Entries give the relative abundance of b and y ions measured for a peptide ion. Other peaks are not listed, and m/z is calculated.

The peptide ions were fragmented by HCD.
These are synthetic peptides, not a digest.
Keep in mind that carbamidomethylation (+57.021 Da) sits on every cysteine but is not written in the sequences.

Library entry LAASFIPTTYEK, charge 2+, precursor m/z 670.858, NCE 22
<peaks>
    (147.113, 2) y1
    (185.128, 40) b2
    (256.166, 18) b3
    (276.155, 2) y2
    (343.198, 11) b4
    (439.219, 2) y3
    (490.266, 20) b5
    (499.763, 1) y8²⁺
    (543.279, 1) y9²⁺
    (578.798, 7) y10²⁺
    (603.350, 21) b6
    (614.316, 2) y11²⁺
    (641.314, 2) y5
    (738.367, 100) y6
    (851.451, 32) y7
    (998.519, 21) y8
    (1085.551, 23) y9
    (1156.589, 28) y10
    (1227.626, 4) y11
</peaks>

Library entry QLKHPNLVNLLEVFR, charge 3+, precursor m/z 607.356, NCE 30
<peaks>
    (175.119, 10) y1
    (242.150, 6) b2
    (322.187, 8) y2
    (332.195, 2) y5²⁺
    (359.703, 15) b6²⁺
    (416.245, 9) b7²⁺
    (421.256, 24) y3
    (465.780, 6) b8²⁺
    (507.304, 4) b4
    (522.801, 11) b9²⁺
    (550.298, 78) y4
    (579.343, 7) b10²⁺
    (604.357, 2) b5
    (657.382, 11) y11²⁺
    (663.382, 84) y5
    (700.406, 2) b12²⁺
    (718.399, 2) b6
    (725.912, 2) y12²⁺
    (776.466, 31) y6
    (789.959, 2) y13²⁺
    (831.484, 2) b7
    (846.501, 2) y14²⁺
    (890.509, 100) y7
    (930.552, 2) b8
    (989.578, 18) y8
    (1102.662, 7) y9
</peaks>

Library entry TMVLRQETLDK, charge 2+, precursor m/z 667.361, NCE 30
<peaks>
    (147.113, 75) y1
    (233.095, 62) b2
    (262.140, 100) y2
    (332.164, 25) b3
    (375.224, 25) y3
    (476.271, 25) y4
    (551.317, 25) y9²⁺
    (601.349, 12) b5
    (616.837, 25) y10²⁺
    (858.450, 50) b7
    (959.498, 50) b8
    (1002.558, 25) y8
    (1072.582, 75) b9
    (1101.626, 38) y9
    (1187.609, 100) b10
</peaks>

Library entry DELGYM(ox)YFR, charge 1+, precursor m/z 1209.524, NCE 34
<peaks>
    (175.119, 100) y1
    (245.077, 27) b2
    (322.187, 22) y2
    (358.161, 20) b3
    (415.182, 58) b4
    (485.251, 40) y3
    (578.246, 24) b5
    (725.281, 9) b6
    (852.371, 2) y6
    (888.344, 2) b7
    (965.455, 16) y7
    (1094.498, 24) y8
</peaks>

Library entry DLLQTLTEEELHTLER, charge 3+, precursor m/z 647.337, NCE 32
<peaks>
    (175.119, 14) y1
    (229.118, 100) b2
    (304.162, 7) y2
    (328.180, 5) y5²⁺
    (342.202, 18) b3
    (384.722, 3) y6²⁺
    (417.246, 9) y3
    (449.243, 2) y7²⁺
    (470.261, 2) b4
    (513.764, 8) y8²⁺
    (518.293, 24) y4
    (571.309, 3) b5
    (578.286, 9) y9²⁺
    (628.810, 38) y10²⁺
    (655.352, 27) y5
    (685.352, 18) y11²⁺
    (735.875, 33) y12²⁺
    (768.436, 12) y6
    (799.905, 9) y13²⁺
    (856.447, 6) y14²⁺
    (897.479, 10) y7
    (1026.521, 11) y8
    (1155.564, 10) y9
    (1256.612, 14) y10
    (1369.696, 4) y11
    (1470.743, 3) y12
</peaks>

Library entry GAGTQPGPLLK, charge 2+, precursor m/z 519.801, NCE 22
<peaks>
    (129.066, 4) b2
    (147.113, 8) y1
    (186.087, 3) b3
    (260.197, 4) y2
    (287.135, 20) b4
    (376.737, 4) y7²⁺
    (415.194, 30) b5
    (427.261, 5) y8²⁺
    (455.771, 12) y9²⁺
    (470.334, 3) y4
    (491.290, 2) y10²⁺
    (512.246, 1) b6
    (527.355, 4) y5
    (569.268, 1) b7
    (624.408, 100) y6
    (752.466, 12) y7
    (779.405, 2) b9
    (853.514, 2) y8
    (892.489, 5) b10
    (910.536, 6) y9
</peaks>